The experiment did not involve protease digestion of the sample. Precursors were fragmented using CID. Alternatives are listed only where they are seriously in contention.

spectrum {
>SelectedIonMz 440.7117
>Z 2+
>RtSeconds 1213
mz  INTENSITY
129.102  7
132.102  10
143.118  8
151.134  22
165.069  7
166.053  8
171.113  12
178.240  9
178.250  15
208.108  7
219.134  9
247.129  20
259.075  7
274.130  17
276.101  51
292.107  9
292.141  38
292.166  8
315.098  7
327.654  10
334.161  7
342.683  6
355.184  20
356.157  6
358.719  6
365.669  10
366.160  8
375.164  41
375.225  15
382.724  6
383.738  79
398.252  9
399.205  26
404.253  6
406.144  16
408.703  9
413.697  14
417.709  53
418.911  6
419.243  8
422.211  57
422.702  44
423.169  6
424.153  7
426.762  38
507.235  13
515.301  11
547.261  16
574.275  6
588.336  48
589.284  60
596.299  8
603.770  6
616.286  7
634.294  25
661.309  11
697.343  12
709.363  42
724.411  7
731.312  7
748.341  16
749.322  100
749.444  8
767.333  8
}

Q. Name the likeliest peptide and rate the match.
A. GPHPGTSDL (99%)

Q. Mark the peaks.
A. {"y_1": 132.102, "y_2": 247.129, "y_3": 334.161, "y_6": 589.284, "b_3": 292.141, "b_6": 547.261, "b_7": 634.294, "b_8": 749.322, "b_8 2+": 375.164, "b_7-H2O": 616.286, "b_8-H2O": 731.312, "b_8-H2O 2+": 366.160}

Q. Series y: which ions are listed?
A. y1, y2, y3 and y6.

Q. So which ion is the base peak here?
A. You are looking at b_8 at m/z 749.322, which corresponds to the first 8 residues (GPHPGTSD), charge 1+.

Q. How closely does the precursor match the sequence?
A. theoretical_mz=440.7116; error=+0.2 ppm.

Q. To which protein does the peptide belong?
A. Proline and serine-rich protein 1 (PROSER1, Q86XN7), residues 584 to 592.